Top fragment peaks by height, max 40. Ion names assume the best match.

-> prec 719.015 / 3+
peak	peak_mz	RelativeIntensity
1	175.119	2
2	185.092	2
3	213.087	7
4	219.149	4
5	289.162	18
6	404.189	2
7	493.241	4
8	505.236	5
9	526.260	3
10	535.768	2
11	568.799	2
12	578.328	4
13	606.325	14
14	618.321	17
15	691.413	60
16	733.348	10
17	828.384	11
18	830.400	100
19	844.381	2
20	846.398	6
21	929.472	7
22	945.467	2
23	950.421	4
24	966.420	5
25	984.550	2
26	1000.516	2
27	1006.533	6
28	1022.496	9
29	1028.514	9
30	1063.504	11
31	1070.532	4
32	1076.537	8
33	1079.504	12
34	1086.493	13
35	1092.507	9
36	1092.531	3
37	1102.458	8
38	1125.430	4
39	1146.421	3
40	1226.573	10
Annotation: no ion series assigned
Sequence: unidentified
Measured neutral mass: 2154.023 Da

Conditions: Organism of origin: Nitrososphaera viennensis EN76. The sample: strain: EN76; material: membrane fraction; medium: freshwater medium with ammonium chloride and pyruvate; setting: continuous bioreactor culture; extract: n-dodecyl-beta-D-maltoside solubilised membrane proteins, gel bands. Enzyme used for proteolysis: trypsin. For these measurements the instrument was Q Exactive HF. Note that fragments of known charge are reported as if singly charged.